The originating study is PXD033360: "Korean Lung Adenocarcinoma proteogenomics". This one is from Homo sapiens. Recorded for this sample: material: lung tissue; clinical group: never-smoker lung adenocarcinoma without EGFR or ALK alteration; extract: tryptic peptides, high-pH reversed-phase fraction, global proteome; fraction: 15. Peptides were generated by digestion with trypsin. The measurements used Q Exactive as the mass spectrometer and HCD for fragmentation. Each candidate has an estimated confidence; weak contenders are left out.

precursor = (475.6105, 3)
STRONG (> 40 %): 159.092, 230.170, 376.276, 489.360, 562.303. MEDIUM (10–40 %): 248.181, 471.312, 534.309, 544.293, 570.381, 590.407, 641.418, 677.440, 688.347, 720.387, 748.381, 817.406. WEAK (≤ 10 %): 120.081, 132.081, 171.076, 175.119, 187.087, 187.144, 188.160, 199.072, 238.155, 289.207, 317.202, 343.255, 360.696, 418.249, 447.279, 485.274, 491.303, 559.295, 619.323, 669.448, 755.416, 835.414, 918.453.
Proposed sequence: [TMT6plex]-STGSWSTLK[TMT6plex] [99%]
Modified residues: a TMT 6/10/11-plex tag on the N-terminus and a TMT 6/10/11-plex tag on K9 | Elemental formula: C58[13C]8H107N13[15N]2O19 | Precursor error: +1.4 ppm | Explained intensity: 74% | Cleavages seen: 7 of 8 | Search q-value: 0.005 | Protein: Complement factor B (CFB, P00751) | Residues: 78-86 | Residues the ladder does not order: G3-S4
Assigned peaks: 159.092 W immonium | 230.170 cleaved tag | 289.207 a1 | 317.202 b1 | 376.276 y1 | 418.249 b2 | 447.279 a3 | 489.360 y2 | 534.309 a4 | 544.293 b4-H2O | 562.303 b4 | 590.407 y3 | 677.440 y4 | 720.387 a5 | 748.381 b5 | 817.406 b6-H2O | 835.414 b6 | 918.453 b7-H2O
Probable second peptide in the scan: [TMT6plex]-LQVVPVAANQR [z=3] - 175.119 y1 | 471.312 b2 | 559.295 y5 | 570.381 b3 | 669.448 b4 | 755.416 y7